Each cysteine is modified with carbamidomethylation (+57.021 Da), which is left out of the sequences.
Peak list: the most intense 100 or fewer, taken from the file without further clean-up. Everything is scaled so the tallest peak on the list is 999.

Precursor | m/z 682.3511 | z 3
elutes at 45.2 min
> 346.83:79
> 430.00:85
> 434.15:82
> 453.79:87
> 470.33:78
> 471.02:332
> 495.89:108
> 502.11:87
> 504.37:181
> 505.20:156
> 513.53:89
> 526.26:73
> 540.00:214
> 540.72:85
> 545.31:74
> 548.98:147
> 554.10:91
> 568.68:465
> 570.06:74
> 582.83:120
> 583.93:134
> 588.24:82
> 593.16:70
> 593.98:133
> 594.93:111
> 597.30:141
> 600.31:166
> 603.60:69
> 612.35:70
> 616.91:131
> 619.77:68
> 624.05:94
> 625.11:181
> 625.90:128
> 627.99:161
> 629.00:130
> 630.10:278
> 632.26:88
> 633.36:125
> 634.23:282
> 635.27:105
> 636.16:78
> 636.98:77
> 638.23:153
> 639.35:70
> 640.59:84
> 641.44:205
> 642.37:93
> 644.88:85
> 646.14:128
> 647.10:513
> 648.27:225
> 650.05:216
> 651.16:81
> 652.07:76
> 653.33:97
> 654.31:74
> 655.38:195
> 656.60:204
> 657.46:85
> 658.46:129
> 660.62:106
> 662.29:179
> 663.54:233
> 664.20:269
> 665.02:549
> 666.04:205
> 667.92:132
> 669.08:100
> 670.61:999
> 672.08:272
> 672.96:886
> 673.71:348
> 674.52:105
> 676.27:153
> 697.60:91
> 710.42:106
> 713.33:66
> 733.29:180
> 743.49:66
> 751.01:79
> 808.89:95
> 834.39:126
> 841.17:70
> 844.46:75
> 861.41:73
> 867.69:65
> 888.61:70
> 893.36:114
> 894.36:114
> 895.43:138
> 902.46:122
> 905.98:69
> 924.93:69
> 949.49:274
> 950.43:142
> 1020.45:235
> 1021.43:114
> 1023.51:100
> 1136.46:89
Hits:
- QIAKPGDTTIADTVEASAEK, probability 99%
PTMs: none; Formula: C86H145N23O34; Precursor error: -0.5 ppm; Matched intensity: 14%; Bonds covered: 8 of 19; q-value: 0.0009; Order not fixed by the main ion series: Q1-I2, A3-D7, T8-I10, E15-A16, S17-K20
Peak labels: 434.15: y4, 634.23: y6, 733.29: y7, 834.39: y8, 949.49: y9, 1020.45: y10, 902.46: y18²⁺, 710.42: b7, 513.53: b10²⁺, 548.98: b11²⁺, 895.43: b9-NH3, 635.27: y6 13C, 950.43: y9 13C, 1021.43: y10 13C

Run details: Enzymatic digestion was performed using trypsin. Note that fragmentation was by CID. Fragment m/z values are accurate only to about 0.5.